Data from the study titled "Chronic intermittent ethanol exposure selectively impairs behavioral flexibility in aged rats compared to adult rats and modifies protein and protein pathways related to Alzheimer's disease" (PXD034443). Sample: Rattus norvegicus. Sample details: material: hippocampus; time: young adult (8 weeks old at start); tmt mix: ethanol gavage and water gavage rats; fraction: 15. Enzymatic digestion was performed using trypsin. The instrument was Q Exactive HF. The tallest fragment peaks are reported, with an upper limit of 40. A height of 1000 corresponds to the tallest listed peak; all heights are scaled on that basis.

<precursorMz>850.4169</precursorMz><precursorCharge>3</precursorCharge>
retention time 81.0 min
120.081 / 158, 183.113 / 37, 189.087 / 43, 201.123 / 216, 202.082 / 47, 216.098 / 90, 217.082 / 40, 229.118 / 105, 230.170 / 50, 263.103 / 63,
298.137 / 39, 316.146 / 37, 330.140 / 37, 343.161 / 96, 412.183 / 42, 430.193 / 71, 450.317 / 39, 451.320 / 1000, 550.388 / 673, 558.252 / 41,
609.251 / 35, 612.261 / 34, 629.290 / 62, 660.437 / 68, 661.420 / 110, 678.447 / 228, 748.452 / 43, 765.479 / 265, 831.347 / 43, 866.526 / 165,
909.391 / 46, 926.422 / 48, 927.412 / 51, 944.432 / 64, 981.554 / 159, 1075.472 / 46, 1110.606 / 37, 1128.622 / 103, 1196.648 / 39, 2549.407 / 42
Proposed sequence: DLNSQADSLMTSSAFDTSQVK(+304.21) [very strong, 99%]
Formula: C100[13C]7H174N26[15N]2O41S
Calculated monoisotopic mass: 2548.2288 Da
Precursor error: +0.0 ppm
Matched intensity: 92%
Order not shown by the fragments: D1-L2, D7-S8, T11-A14
Assigned peaks:
451.320  y1+
550.388  y2+
765.479  y4+
678.447  y3+
201.123  a2+
866.526  y5+
981.554  y6+
120.081  Imm-F
661.420  y3-NH3+
229.118  b2+
1128.622  y7+
343.161  b3+
216.098  internal-SQ
430.193  b4+
660.437  y3-H2O+
944.432  b9+
263.103  internal-FD
629.290  b6+
927.412  b9-NH3+
926.422  b9-H2O+
202.082  internal-NS
1075.472  b10+
748.452  y4-NH3+
831.347  b8+
189.087  internal-TS
412.183  b4-H2O+
558.252  b5+
217.082  internal-DT
1110.606  y7-H2O+
330.140  internal-NSQ
612.261  b6-NH3+